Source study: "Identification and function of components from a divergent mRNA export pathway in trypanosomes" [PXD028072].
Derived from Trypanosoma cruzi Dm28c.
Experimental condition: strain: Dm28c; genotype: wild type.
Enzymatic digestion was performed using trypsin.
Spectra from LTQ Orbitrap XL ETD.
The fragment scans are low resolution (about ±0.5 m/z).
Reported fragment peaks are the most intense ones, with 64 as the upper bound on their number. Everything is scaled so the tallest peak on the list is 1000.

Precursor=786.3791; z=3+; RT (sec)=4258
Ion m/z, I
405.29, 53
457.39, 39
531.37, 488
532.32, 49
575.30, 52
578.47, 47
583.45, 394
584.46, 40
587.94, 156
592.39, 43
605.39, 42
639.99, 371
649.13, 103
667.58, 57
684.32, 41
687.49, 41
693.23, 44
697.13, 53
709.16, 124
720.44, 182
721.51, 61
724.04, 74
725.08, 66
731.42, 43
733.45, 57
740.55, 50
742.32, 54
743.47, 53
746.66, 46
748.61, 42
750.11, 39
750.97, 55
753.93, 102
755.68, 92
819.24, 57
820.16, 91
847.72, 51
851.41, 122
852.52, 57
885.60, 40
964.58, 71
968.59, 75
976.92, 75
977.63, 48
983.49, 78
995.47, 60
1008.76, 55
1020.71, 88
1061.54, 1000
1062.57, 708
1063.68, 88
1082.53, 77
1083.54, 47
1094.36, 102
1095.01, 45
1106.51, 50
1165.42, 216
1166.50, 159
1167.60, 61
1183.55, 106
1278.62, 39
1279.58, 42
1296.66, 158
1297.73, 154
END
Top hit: AVFDYNSDAVTLPLMDSIEEK (99%)
Molecular formula: C104H161N23O37S
Precursor mass error: +0.4 ppm
Bond coverage: 10 of 20
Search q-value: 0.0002
From protein: Putative signal peptide peptidase (C4B63_10g99, A0A2V2VRT0)
Residues: 288-308
Taxon: Trypanosoma cruzi
Order not shown by the fragments: A1-V2, D4-A9, S17-K21
Fragment ions:
y_9++: 531.37
b_11-H2O++: 583.45
y_10++: 587.94
b_11++: 592.39
y_5+: 605.39
b_12-H2O++: 639.99
b_12++: 649.13
y_6+: 720.44
y_6+ isotope: 721.51
b_14++: 753.93
y_7+: 851.41
y_7+ isotope: 852.52
y_8+: 964.58
b_9+: 983.49
y_18++: 1020.71
y_9+: 1061.54
y_9+ isotope: 1062.57
b_10+: 1082.53
b_10+ isotope: 1083.54
y_19++: 1094.36
b_11+: 1183.55
b_12-H2O+: 1278.62
b_12-NH3+: 1279.58
b_12+: 1296.66
b_12+ isotope: 1297.73